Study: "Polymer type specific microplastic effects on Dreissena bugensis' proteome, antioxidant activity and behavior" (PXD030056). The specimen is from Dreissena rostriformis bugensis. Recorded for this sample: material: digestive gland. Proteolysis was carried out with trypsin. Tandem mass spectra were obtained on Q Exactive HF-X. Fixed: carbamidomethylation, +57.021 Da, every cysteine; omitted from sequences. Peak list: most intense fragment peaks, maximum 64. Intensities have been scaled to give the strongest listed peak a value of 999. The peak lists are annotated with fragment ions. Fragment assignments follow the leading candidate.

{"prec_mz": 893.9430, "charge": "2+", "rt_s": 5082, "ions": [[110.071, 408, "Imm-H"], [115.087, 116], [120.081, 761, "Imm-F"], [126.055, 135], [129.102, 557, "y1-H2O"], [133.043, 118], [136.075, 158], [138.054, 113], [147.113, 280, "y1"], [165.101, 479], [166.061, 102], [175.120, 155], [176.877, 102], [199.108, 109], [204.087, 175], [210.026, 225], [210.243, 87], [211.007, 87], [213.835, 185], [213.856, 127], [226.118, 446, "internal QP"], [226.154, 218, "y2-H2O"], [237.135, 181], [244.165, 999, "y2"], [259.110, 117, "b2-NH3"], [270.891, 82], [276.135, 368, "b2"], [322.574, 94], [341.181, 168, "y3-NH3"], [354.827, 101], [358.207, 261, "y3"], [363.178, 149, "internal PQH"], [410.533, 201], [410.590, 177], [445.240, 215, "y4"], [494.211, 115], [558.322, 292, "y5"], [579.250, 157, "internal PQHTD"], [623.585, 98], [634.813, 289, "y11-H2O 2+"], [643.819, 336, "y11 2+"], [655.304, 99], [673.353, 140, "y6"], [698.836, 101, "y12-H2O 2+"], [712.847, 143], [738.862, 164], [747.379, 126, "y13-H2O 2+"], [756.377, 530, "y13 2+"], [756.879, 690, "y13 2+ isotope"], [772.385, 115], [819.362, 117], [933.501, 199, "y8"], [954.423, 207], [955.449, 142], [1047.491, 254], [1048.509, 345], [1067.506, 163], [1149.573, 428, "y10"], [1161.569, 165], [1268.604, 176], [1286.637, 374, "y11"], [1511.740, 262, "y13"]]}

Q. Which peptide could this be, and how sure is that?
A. FQPQHTDFLDISNPK (prob. 0.99)

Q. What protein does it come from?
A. Ubiquitin fusion degradaton protein (DPMN_007715, A0A9D4MWP5, Dreissena polymorpha), residues 93 to 107.